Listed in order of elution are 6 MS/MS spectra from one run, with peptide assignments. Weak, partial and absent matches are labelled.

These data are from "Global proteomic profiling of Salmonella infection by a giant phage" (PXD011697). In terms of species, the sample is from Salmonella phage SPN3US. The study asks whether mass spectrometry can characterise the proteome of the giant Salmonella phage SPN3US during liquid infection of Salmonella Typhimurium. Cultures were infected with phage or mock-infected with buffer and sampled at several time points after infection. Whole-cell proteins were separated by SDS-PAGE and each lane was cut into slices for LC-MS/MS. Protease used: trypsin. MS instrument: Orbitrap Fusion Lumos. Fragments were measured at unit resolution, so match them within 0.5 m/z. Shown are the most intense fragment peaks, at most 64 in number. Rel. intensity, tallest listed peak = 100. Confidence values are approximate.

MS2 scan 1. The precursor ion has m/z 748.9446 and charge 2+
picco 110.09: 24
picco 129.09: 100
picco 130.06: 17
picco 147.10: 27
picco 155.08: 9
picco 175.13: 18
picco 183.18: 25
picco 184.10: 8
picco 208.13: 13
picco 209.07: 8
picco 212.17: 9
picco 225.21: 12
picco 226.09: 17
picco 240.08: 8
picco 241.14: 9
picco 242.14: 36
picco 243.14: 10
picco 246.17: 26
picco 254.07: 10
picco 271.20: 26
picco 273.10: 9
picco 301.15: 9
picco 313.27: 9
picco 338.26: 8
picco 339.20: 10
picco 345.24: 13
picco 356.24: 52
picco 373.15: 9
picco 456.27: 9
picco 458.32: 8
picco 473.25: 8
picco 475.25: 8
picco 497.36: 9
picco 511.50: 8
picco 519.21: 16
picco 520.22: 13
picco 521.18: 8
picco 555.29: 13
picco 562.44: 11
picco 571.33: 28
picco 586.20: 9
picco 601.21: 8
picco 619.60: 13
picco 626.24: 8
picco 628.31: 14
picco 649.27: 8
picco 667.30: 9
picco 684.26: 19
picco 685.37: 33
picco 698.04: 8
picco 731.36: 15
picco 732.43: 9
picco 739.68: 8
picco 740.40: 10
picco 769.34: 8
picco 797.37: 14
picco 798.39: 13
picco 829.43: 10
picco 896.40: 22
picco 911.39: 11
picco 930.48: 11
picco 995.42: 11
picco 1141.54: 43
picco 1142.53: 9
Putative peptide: IKNPNTGK[+57.0215]EIVVK (confidence 0.70)
Measured neutral mass: 1495.875 Da
Fragment annotation:
picco 110.09: 24 "none"
picco 129.09: 100 "y1-H2O"
picco 130.06: 17 "none"
picco 147.10: 27 "y1"
picco 155.08: 9 "none"
picco 175.13: 18 "none"
picco 183.18: 25 "none"
picco 184.10: 8 "none"
picco 208.13: 13 "none"
picco 209.07: 8 "none"
picco 212.17: 9 "none"
picco 225.21: 12 "b2-NH3"
picco 226.09: 17 "none"
picco 240.08: 8 "none"
picco 241.14: 9 "none"
picco 242.14: 36 "b2"
picco 243.14: 10 "none"
picco 246.17: 26 "y2"
picco 254.07: 10 "none"
picco 271.20: 26 "none"
picco 273.10: 9 "none"
picco 301.15: 9 "none"
picco 313.27: 9 "none"
picco 338.26: 8 "b3-H2O"
picco 339.20: 10 "b3-NH3"
picco 345.24: 13 "y3"
picco 356.24: 52 "b3"
picco 373.15: 9 "none"
picco 456.27: 9 "none"
picco 458.32: 8 "y4"
picco 473.25: 8 "none"
picco 475.25: 8 "none"
picco 497.36: 9 "none"
picco 511.50: 8 "none"
picco 519.21: 16 "none"
picco 520.22: 13 "none"
picco 521.18: 8 "none"
picco 555.29: 13 "none"
picco 562.44: 11 "none"
picco 571.33: 28 "y10 2+"
picco 586.20: 9 "none"
picco 601.21: 8 "none"
picco 619.60: 13 "none"
picco 626.24: 8 "none"
picco 628.31: 14 "y11 2+"
picco 649.27: 8 "none"
picco 667.30: 9 "none"
picco 684.26: 19 "none"
picco 685.37: 33 "none"
picco 698.04: 8 "none"
picco 731.36: 15 "none"
picco 732.43: 9 "none"
picco 739.68: 8 "none"
picco 740.40: 10 "none"
picco 769.34: 8 "none"
picco 797.37: 14 "none"
picco 798.39: 13 "none"
picco 829.43: 10 "y7"
picco 896.40: 22 "none"
picco 911.39: 11 "none"
picco 930.48: 11 "y8"
picco 995.42: 11 "none"
picco 1141.54: 43 "y10"
picco 1142.53: 9 "y10 isotope"

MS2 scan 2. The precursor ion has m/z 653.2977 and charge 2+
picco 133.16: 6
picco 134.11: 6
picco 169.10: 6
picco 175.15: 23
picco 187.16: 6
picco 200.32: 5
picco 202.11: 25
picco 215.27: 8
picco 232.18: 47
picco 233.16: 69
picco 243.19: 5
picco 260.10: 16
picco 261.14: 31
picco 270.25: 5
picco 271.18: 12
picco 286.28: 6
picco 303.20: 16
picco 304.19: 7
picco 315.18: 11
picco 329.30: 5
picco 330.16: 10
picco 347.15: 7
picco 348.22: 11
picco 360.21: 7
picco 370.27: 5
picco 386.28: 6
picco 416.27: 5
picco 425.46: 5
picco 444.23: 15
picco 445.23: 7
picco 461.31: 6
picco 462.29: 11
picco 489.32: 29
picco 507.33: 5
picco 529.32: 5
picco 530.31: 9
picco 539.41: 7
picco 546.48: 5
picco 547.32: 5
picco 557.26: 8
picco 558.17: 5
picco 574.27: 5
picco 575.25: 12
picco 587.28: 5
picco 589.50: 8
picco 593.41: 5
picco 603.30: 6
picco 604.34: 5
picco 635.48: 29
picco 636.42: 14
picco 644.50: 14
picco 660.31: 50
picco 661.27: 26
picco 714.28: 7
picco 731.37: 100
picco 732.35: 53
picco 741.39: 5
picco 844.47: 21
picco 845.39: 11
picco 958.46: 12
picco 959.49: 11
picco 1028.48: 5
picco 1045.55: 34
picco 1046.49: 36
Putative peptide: C[+57.0215]VSN[+0.9840]IAGNGEQR (confidence 0.90); alternatively C[+57.0215]VSNIAGN[+0.9840]GEQR (confidence 0.10)
Precursor error: +2.2 ppm | Measured neutral mass: 1304.581 Da
Fragment annotation (top candidate):
picco 133.16: 6 "a1"
picco 134.11: 6 "none"
picco 169.10: 6 "none"
picco 175.15: 23 "y1"
picco 187.16: 6 "none"
picco 200.32: 5 "none"
picco 202.11: 25 "none"
picco 215.27: 8 "none"
picco 232.18: 47 "a2"
picco 233.16: 69 "none"
picco 243.19: 5 "none"
picco 260.10: 16 "b2"
picco 261.14: 31 "none"
picco 270.25: 5 "none"
picco 271.18: 12 "none"
picco 286.28: 6 "none"
picco 303.20: 16 "y2"
picco 304.19: 7 "none"
picco 315.18: 11 "none"
picco 329.30: 5 "none"
picco 330.16: 10 "none"
picco 347.15: 7 "b3"
picco 348.22: 11 "none"
picco 360.21: 7 "none"
picco 370.27: 5 "none"
picco 386.28: 6 "none"
picco 416.27: 5 "none"
picco 425.46: 5 "none"
picco 444.23: 15 "b4-H2O"
picco 445.23: 7 "none"
picco 461.31: 6 "none"
picco 462.29: 11 "b4"
picco 489.32: 29 "y4"
picco 507.33: 5 "none"
picco 529.32: 5 "none"
picco 530.31: 9 "none"
picco 539.41: 7 "none"
picco 546.48: 5 "none"
picco 547.32: 5 "a5"
picco 557.26: 8 "b5-H2O"
picco 558.17: 5 "none"
picco 574.27: 5 "none"
picco 575.25: 12 "b5"
picco 587.28: 5 "none"
picco 589.50: 8 "none"
picco 593.41: 5 "none"
picco 603.30: 6 "y5"
picco 604.34: 5 "none"
picco 635.48: 29 "none"
picco 636.42: 14 "none"
picco 644.50: 14 "precursor-H2O 2+"
picco 660.31: 50 "y6"
picco 661.27: 26 "y6 isotope"
picco 714.28: 7 "y7-NH3"
picco 731.37: 100 "y7"
picco 732.35: 53 "y7 isotope"
picco 741.39: 5 "none"
picco 844.47: 21 "y8"
picco 845.39: 11 "y8 isotope"
picco 958.46: 12 "none"
picco 959.49: 11 "y9"
picco 1028.48: 5 "y10-H2O"
picco 1045.55: 34 "none"
picco 1046.49: 36 "y10"

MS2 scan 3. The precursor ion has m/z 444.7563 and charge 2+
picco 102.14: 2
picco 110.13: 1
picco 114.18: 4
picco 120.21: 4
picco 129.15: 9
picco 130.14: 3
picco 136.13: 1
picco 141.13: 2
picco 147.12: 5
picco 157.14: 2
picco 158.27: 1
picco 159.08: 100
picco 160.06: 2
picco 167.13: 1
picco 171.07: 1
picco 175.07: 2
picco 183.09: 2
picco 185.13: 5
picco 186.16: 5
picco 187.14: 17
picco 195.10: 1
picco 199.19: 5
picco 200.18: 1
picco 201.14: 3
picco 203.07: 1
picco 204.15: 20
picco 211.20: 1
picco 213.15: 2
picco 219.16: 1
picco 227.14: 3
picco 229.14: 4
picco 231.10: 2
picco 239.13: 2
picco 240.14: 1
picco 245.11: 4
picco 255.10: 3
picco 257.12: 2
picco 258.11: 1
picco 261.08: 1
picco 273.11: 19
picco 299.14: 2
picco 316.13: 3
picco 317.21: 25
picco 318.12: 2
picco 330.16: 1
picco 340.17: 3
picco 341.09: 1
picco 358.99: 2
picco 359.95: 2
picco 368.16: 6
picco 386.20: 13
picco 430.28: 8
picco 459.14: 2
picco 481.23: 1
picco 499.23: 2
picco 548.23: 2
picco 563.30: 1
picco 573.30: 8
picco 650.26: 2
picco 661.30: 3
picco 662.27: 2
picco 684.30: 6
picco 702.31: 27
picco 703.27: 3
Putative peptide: SVEE[+14.0157]ILGK (confidence 0.85)
Precursor error: +1.9 ppm | Measured neutral mass: 887.498 Da
Fragment annotation:
picco 102.14: 2 "none"
picco 110.13: 1 "none"
picco 114.18: 4 "none"
picco 120.21: 4 "none"
picco 129.15: 9 "y1-H2O"
picco 130.14: 3 "none"
picco 136.13: 1 "none"
picco 141.13: 2 "none"
picco 147.12: 5 "y1"
picco 157.14: 2 "none"
picco 158.27: 1 "none"
picco 159.08: 100 "a2"
picco 160.06: 2 "none"
picco 167.13: 1 "none"
picco 171.07: 1 "none"
picco 175.07: 2 "none"
picco 183.09: 2 "none"
picco 185.13: 5 "none"
picco 186.16: 5 "none"
picco 187.14: 17 "b2"
picco 195.10: 1 "none"
picco 199.19: 5 "none"
picco 200.18: 1 "none"
picco 201.14: 3 "none"
picco 203.07: 1 "none"
picco 204.15: 20 "y2"
picco 211.20: 1 "none"
picco 213.15: 2 "none"
picco 219.16: 1 "none"
picco 227.14: 3 "none"
picco 229.14: 4 "none"
picco 231.10: 2 "none"
picco 239.13: 2 "none"
picco 240.14: 1 "none"
picco 245.11: 4 "none"
picco 255.10: 3 "none"
picco 257.12: 2 "none"
picco 258.11: 1 "none"
picco 261.08: 1 "none"
picco 273.11: 19 "none"
picco 299.14: 2 "none"
picco 316.13: 3 "b3"
picco 317.21: 25 "y3"
picco 318.12: 2 "none"
picco 330.16: 1 "none"
picco 340.17: 3 "none"
picco 341.09: 1 "none"
picco 358.99: 2 "none"
picco 359.95: 2 "none"
picco 368.16: 6 "none"
picco 386.20: 13 "none"
picco 430.28: 8 "y4"
picco 459.14: 2 "none"
picco 481.23: 1 "none"
picco 499.23: 2 "none"
picco 548.23: 2 "none"
picco 563.30: 1 "none"
picco 573.30: 8 "y5"
picco 650.26: 2 "none"
picco 661.30: 3 "none"
picco 662.27: 2 "none"
picco 684.30: 6 "y6-H2O"
picco 702.31: 27 "y6"
picco 703.27: 3 "y6 isotope"

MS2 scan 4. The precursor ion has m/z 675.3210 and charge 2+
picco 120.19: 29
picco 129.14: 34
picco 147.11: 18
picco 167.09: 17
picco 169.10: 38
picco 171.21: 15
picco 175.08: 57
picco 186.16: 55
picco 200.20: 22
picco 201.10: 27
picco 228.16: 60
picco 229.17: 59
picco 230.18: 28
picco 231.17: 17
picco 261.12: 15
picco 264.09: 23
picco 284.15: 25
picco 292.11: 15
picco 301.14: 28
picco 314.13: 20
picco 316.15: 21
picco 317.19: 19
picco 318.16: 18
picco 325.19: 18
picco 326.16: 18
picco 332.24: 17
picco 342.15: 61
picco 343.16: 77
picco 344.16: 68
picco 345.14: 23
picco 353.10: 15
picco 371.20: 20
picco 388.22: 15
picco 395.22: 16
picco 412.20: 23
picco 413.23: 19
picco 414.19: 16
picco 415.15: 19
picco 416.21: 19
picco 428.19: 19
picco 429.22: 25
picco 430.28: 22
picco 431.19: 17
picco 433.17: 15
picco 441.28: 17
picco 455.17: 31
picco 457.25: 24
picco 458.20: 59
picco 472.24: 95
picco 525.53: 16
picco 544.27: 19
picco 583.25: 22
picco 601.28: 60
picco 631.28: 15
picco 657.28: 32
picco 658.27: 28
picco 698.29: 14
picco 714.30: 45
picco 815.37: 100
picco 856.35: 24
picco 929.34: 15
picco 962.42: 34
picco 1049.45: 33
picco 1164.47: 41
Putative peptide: GQDSFTIEPGE[+14.0157]R (confidence 0.50); alternatively GQDSFTIE[+14.0157]PGER (confidence 0.40)
Measured neutral mass: 1348.627 Da
Fragment annotation (top candidate):
picco 120.19: 29 "Imm-F"
picco 129.14: 34 "none"
picco 147.11: 18 "none"
picco 167.09: 17 "none"
picco 169.10: 38 "b2-NH3"
picco 171.21: 15 "none"
picco 175.08: 57 "y1"
picco 186.16: 55 "b2"
picco 200.20: 22 "none"
picco 201.10: 27 "none"
picco 228.16: 60 "none"
picco 229.17: 59 "none"
picco 230.18: 28 "none"
picco 231.17: 17 "none"
picco 261.12: 15 "none"
picco 264.09: 23 "none"
picco 284.15: 25 "none"
picco 292.11: 15 "none"
picco 301.14: 28 "b3 or y2-NH3"
picco 314.13: 20 "none"
picco 316.15: 21 "none"
picco 317.19: 19 "none"
picco 318.16: 18 "y2"
picco 325.19: 18 "none"
picco 326.16: 18 "none"
picco 332.24: 17 "none"
picco 342.15: 61 "none"
picco 343.16: 77 "none"
picco 344.16: 68 "none"
picco 345.14: 23 "none"
picco 353.10: 15 "none"
picco 371.20: 20 "none"
picco 388.22: 15 "b4"
picco 395.22: 16 "none"
picco 412.20: 23 "none"
picco 413.23: 19 "none"
picco 414.19: 16 "none"
picco 415.15: 19 "none"
picco 416.21: 19 "none"
picco 428.19: 19 "none"
picco 429.22: 25 "none"
picco 430.28: 22 "none"
picco 431.19: 17 "none"
picco 433.17: 15 "none"
picco 441.28: 17 "none"
picco 455.17: 31 "y4-NH3"
picco 457.25: 24 "none"
picco 458.20: 59 "none"
picco 472.24: 95 "y4"
picco 525.53: 16 "none"
picco 544.27: 19 "none"
picco 583.25: 22 "y5-H2O or y10 2+"
picco 601.28: 60 "y5"
picco 631.28: 15 "none"
picco 657.28: 32 "none"
picco 658.27: 28 "none"
picco 698.29: 14 "none"
picco 714.30: 45 "y6"
picco 815.37: 100 "y7"
picco 856.35: 24 "none"
picco 929.34: 15 "none"
picco 962.42: 34 "y8"
picco 1049.45: 33 "y9"
picco 1164.47: 41 "y10"

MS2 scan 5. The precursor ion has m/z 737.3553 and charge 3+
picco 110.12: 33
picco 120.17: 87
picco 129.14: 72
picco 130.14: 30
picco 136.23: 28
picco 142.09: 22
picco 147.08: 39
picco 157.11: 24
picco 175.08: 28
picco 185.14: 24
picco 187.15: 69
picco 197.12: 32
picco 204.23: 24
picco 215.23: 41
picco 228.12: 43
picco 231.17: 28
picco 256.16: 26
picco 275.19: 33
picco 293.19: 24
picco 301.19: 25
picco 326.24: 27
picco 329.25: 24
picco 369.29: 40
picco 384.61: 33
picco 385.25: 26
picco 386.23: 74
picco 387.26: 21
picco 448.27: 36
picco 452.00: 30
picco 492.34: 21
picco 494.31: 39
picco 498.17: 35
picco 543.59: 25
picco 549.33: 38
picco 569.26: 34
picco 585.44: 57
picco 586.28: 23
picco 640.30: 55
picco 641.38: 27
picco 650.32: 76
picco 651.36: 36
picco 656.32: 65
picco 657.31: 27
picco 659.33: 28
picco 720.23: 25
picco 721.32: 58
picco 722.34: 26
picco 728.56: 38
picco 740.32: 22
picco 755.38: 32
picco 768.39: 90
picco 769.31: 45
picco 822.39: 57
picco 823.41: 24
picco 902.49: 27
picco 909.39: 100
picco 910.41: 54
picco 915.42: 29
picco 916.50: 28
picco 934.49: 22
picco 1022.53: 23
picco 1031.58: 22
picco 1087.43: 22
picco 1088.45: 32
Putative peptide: PREDAAQFN[+0.9840]GTLSTATYPNR (confidence 0.80); alternatively PREDAAQ[+0.9840]FNGTLSTATYPNR (confidence 0.10)
Organism: Salmonella phage | Measured neutral mass: 2209.044 Da
Fragment annotation (top candidate):
picco 110.12: 33 "none"
picco 120.17: 87 "Imm-F"
picco 129.14: 72 "none"
picco 130.14: 30 "none"
picco 136.23: 28 "none"
picco 142.09: 22 "none"
picco 147.08: 39 "none"
picco 157.11: 24 "y1-H2O"
picco 175.08: 28 "y1"
picco 185.14: 24 "none"
picco 187.15: 69 "none"
picco 197.12: 32 "none"
picco 204.23: 24 "none"
picco 215.23: 41 "none"
picco 228.12: 43 "none"
picco 231.17: 28 "none"
picco 256.16: 26 "none"
picco 275.19: 33 "y4 2+"
picco 293.19: 24 "none"
picco 301.19: 25 "none"
picco 326.24: 27 "none"
picco 329.25: 24 "none"
picco 369.29: 40 "none"
picco 384.61: 33 "b7 2+"
picco 385.25: 26 "none"
picco 386.23: 74 "y3"
picco 387.26: 21 "y3 isotope"
picco 448.27: 36 "none"
picco 452.00: 30 "none"
picco 492.34: 21 "none"
picco 494.31: 39 "none"
picco 498.17: 35 "b4"
picco 543.59: 25 "none"
picco 549.33: 38 "y4"
picco 569.26: 34 "b5"
picco 585.44: 57 "none"
picco 586.28: 23 "none"
picco 640.30: 55 "b6"
picco 641.38: 27 "b6 isotope"
picco 650.32: 76 "y5"
picco 651.36: 36 "none"
picco 656.32: 65 "none"
picco 657.31: 27 "none"
picco 659.33: 28 "none"
picco 720.23: 25 "none"
picco 721.32: 58 "y6"
picco 722.34: 26 "y6 isotope"
picco 728.56: 38 "none"
picco 740.32: 22 "a7"
picco 755.38: 32 "none"
picco 768.39: 90 "b7"
picco 769.31: 45 "b7 isotope"
picco 822.39: 57 "y7"
picco 823.41: 24 "y7 isotope"
picco 902.49: 27 "none"
picco 909.39: 100 "y8"
picco 910.41: 54 "y8 isotope"
picco 915.42: 29 "b8"
picco 916.50: 28 "none"
picco 934.49: 22 "none"
picco 1022.53: 23 "y9"
picco 1031.58: 22 "none"
picco 1087.43: 22 "b10"
picco 1088.45: 32 "none"

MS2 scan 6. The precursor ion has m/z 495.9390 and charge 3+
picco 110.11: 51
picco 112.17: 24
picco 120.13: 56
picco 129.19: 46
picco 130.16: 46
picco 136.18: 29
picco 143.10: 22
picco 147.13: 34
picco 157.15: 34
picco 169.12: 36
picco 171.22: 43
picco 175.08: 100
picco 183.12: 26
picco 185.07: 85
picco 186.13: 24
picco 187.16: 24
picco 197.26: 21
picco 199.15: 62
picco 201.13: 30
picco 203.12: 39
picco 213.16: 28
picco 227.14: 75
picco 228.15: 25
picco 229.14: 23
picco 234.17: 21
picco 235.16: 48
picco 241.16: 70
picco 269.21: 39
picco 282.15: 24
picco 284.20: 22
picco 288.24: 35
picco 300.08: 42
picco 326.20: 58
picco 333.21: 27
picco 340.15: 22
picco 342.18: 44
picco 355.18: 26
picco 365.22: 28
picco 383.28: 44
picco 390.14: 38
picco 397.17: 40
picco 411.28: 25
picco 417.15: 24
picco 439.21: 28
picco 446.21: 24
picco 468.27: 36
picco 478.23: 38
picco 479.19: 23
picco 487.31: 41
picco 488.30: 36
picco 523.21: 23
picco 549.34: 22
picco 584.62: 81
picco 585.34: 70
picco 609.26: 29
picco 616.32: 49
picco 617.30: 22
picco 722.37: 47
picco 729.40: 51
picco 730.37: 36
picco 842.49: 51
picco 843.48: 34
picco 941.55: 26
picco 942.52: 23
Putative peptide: DSDPEVLLEAIRK isolated at M+1 (confidence 0.99)
Measured neutral mass: 1484.795 Da (M+1 peak)
Fragment annotation:
picco 110.11: 51 "none"
picco 112.17: 24 "none"
picco 120.13: 56 "none"
picco 129.19: 46 "none"
picco 130.16: 46 "none"
picco 136.18: 29 "none"
picco 143.10: 22 "none"
picco 147.13: 34 "y1"
picco 157.15: 34 "none"
picco 169.12: 36 "none"
picco 171.22: 43 "none"
picco 175.08: 100 "a2"
picco 183.12: 26 "none"
picco 185.07: 85 "none"
picco 186.13: 24 "none"
picco 187.16: 24 "none"
picco 197.26: 21 "none"
picco 199.15: 62 "none"
picco 201.13: 30 "none"
picco 203.12: 39 "b2"
picco 213.16: 28 "none"
picco 227.14: 75 "none"
picco 228.15: 25 "none"
picco 229.14: 23 "none"
picco 234.17: 21 "none"
picco 235.16: 48 "none"
picco 241.16: 70 "none"
picco 269.21: 39 "none"
picco 282.15: 24 "none"
picco 284.20: 22 "none"
picco 288.24: 35 "none"
picco 300.08: 42 "b3-H2O"
picco 326.20: 58 "none"
picco 333.21: 27 "none"
picco 340.15: 22 "none"
picco 342.18: 44 "none"
picco 355.18: 26 "none"
picco 365.22: 28 "y6 2+"
picco 383.28: 44 "none"
picco 390.14: 38 "y10 3+"
picco 397.17: 40 "none"
picco 411.28: 25 "none"
picco 417.15: 24 "none"
picco 439.21: 28 "none"
picco 446.21: 24 "none"
picco 468.27: 36 "none"
picco 478.23: 38 "none"
picco 479.19: 23 "none"
picco 487.31: 41 "y4"
picco 488.30: 36 "none"
picco 523.21: 23 "none"
picco 549.34: 22 "none"
picco 584.62: 81 "y10 2+"
picco 585.34: 70 "none"
picco 609.26: 29 "none"
picco 616.32: 49 "y5"
picco 617.30: 22 "y5 isotope"
picco 722.37: 47 "none"
picco 729.40: 51 "y6"
picco 730.37: 36 "none"
picco 842.49: 51 "y7"
picco 843.48: 34 "y7 isotope"
picco 941.55: 26 "y8"
picco 942.52: 23 "none"